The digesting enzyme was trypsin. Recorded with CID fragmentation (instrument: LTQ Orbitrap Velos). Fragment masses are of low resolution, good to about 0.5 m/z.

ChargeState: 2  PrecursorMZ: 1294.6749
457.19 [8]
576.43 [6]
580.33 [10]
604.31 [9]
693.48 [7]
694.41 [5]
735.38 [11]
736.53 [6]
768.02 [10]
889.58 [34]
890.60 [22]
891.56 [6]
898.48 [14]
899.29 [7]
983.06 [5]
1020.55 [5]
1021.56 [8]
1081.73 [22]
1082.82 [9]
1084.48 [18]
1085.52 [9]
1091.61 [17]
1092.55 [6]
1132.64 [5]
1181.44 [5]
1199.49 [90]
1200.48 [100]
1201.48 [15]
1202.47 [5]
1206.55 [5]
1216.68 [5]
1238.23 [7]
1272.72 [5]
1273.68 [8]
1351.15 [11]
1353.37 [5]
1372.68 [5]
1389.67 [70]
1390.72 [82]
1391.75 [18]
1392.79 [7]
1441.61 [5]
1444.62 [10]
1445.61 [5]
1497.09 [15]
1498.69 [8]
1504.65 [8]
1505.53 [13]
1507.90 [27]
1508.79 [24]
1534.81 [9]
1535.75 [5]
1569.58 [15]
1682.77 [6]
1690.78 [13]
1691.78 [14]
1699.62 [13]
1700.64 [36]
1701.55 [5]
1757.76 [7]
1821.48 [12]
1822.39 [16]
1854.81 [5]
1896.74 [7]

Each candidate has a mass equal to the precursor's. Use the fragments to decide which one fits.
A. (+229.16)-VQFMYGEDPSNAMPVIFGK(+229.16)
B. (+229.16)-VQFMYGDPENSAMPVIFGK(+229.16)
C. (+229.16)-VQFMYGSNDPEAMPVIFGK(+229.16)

A.

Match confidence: firm
Ion assignments: b2+ 457.19; a3+ 576.43; y3+ 580.33; b3+ 604.31; y4+ 693.48; b4+ 735.38; b4+ isotope 736.53; y6+ 889.58; y6+ isotope 890.60; b5+ 898.48; b5+ isotope 899.29; y7+ 1020.55; b7+ 1084.48; b7+ isotope 1085.52; y8+ 1091.61; y8+ isotope 1092.55; b8-H2O+ 1181.44; b8+ 1199.49; y11-NH3+ 1372.68; y11+ 1389.67; y12+ 1504.65; b13-NH3+ 1682.77; y14+ 1690.78; y14+ isotope 1691.78; b13+ 1699.62